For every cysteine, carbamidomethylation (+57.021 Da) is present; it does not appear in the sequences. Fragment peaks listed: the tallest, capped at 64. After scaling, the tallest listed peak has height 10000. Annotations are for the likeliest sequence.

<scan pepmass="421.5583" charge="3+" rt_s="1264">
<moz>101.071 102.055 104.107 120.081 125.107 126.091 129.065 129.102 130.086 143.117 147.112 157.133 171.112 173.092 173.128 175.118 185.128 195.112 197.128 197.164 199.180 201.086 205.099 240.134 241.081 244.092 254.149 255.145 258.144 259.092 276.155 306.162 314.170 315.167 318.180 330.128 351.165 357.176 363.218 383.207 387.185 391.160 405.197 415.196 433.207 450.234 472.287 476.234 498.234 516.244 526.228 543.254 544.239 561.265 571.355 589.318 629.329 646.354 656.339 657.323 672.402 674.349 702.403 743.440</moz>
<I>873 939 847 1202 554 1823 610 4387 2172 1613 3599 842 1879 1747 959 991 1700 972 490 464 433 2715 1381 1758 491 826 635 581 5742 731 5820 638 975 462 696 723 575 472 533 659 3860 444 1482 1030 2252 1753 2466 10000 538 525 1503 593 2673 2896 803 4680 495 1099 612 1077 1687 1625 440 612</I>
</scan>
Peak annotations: immonium E 102.055, y1-H2O 129.102, y1-NH3 130.086, y1 147.112, int(IA-CO) 157.133, int(AE-CO) 173.092, int(IA) 185.128, int(AE) 201.086, int(EE-H2O) 241.081, y2-H2O 258.144, int(EE) 259.092, y2 276.155, int(IAE) 314.170, int(AEE) 330.128, y3-H2O 387.185, y3 405.197, y4 476.234, b5-H2O 543.254, b5-NH3 544.239, b5 561.265, y5 589.318, a6 646.354, b6-H2O 656.339, b6-NH3 657.323, b6 674.349, y6 702.403
Likeliest peptide: STRESLIAEEK, near certain, 99%
Formula: C52H91N15O21
Monoisotopic mass: 1261.6514 Da
Error: +1.3 ppm
Backbone bonds with an ion: 6 of 10
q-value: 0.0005
Order not fixed by the main ion series: S1-S5

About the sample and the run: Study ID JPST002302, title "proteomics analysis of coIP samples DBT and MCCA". Source organism: Mus musculus. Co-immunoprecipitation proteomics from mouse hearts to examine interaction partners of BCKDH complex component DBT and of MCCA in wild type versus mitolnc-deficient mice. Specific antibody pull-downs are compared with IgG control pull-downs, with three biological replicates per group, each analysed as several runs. Recorded for this sample: genotype: wild type; treatment: anti-MCCA antibody pull-down. Digest: trypsin. Instrument: Q Exactive (fragmentation by HCD).